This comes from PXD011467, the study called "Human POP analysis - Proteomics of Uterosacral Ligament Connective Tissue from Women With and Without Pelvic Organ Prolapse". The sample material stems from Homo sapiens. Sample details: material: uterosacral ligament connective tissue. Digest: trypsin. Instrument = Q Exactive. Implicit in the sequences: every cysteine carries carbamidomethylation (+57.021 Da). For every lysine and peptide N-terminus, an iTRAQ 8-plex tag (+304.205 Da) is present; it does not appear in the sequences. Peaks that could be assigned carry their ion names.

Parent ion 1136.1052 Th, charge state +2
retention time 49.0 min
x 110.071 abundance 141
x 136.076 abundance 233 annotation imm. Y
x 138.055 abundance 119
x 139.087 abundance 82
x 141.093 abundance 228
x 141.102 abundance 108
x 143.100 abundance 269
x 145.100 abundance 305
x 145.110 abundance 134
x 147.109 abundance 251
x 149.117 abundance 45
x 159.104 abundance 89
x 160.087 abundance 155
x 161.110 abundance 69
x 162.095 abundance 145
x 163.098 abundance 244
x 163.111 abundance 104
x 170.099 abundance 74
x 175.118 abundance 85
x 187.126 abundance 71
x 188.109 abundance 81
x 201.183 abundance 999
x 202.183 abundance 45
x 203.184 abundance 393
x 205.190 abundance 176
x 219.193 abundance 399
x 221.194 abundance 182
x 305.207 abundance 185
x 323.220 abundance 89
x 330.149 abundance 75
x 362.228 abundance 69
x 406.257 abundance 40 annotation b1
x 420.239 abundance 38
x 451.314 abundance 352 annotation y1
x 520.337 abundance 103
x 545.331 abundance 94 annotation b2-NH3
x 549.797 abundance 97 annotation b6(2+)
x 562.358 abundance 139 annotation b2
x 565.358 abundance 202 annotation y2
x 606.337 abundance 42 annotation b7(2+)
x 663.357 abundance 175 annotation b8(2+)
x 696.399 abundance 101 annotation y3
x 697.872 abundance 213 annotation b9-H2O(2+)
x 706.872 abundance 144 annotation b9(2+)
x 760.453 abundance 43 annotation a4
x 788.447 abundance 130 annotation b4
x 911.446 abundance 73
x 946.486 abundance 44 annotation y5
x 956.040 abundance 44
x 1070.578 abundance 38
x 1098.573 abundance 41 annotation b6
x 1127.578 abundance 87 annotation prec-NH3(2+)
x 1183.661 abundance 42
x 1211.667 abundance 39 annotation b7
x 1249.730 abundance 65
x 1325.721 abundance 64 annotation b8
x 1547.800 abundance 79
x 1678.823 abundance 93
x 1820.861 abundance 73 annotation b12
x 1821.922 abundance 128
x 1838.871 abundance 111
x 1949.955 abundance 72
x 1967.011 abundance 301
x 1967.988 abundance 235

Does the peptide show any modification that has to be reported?
None to report.

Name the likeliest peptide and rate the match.
* TRPEFYLNSYMNK [secure]